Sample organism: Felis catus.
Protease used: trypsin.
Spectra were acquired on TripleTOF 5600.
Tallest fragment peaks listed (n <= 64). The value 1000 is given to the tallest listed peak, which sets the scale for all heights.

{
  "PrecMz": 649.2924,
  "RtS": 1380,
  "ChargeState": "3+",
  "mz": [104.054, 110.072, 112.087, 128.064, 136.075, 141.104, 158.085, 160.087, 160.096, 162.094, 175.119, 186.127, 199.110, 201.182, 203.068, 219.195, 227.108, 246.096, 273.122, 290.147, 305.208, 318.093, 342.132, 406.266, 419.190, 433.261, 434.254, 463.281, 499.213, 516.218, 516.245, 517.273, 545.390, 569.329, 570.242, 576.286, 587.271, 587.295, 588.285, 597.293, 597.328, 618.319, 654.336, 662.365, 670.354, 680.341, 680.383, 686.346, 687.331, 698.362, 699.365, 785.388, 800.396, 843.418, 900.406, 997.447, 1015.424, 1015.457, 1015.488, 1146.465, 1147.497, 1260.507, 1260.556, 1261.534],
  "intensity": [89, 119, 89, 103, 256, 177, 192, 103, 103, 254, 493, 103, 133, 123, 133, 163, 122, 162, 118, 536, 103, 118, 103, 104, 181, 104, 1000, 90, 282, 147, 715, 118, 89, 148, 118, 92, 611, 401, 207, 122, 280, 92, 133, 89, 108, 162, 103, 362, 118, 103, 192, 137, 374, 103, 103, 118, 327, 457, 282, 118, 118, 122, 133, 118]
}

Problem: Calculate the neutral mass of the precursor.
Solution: 1944.855 Da, which is the difference m/z − 1.00728 multiplied by 3.

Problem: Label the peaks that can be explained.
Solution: y1 +R (175.119); y2 +D (290.147); y3 +E (419.190); y4 +P (516.245); y5 +A (587.271); y6 +V (686.346); y7 +N (800.396); b1 +(itraq8)-E (434.254); b2 +Y (597.328); b3 +T (698.362); b4 +S (785.388); b6 +DD (1015.457); b8 +MN (1260.556); y2-NH3 (273.122); y4-NH3 (499.213); y5-NH3 (570.242); b6-H2O (997.447); a1 (406.266); a2 (569.329); internal-SD (203.068); internal-SDD (318.093); internal-PED (342.132); immonium M (104.054); immonium R-NH3 (112.087); immonium Y (136.075)

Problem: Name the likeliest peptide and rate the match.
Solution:
1. (itraq8)-EYTSDDMNVAPEDR 0.99

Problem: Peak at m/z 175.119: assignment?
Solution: It is y1 at m/z 175.119: the last residue (R), charge 1+.

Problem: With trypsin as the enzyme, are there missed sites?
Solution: No site was missed.